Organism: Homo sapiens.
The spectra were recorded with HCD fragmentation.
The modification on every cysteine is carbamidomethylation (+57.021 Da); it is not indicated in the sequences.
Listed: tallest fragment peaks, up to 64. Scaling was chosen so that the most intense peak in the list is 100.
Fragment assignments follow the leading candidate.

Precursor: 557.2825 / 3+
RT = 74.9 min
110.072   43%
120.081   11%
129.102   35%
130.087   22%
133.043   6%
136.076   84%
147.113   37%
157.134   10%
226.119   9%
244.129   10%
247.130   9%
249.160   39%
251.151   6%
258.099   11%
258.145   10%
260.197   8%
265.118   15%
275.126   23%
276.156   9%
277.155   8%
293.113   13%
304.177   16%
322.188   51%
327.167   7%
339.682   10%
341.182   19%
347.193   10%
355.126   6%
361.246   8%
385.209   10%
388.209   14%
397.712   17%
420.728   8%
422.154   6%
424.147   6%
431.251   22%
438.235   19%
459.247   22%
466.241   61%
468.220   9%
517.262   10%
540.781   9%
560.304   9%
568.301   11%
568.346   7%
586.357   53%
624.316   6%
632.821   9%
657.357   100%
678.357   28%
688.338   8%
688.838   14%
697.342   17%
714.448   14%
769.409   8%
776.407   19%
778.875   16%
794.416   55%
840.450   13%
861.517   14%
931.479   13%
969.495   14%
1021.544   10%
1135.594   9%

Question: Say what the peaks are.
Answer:
- y1, 147.113
- y2, 260.197
- y3, 361.246
- y5, 586.357
- y6, 714.448
- y7, 861.517
- y8, 1021.544
- y9, 1135.594
- y9²⁺, 568.301
- y10²⁺, 632.821
- y11²⁺, 697.342
- y12²⁺, 778.875
- b2, 277.155
- y1-H2O, 129.102
- y1-NH3, 130.087
- y5-H2O, 568.346
- y11-H2O²⁺, 688.338
- a2, 249.160
- int(PQT), 327.167
- int(YEE), 422.154
- Imm-F, 120.081
- Imm-C(cam), 133.043
- Imm-Y, 136.076

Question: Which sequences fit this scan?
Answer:
1. IYEENCFKPQTIK (confidence 99%)

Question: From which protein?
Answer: ERO1-like protein alpha (ERO1A, Q96HE7), residues 203 to 215.

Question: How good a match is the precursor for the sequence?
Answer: We calculate m/z 557.2800, so the error is +4.5 ppm.

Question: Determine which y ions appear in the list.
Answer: y1, y2, y3, y5, y6, y7, y8, y9, y10, y11 and y12.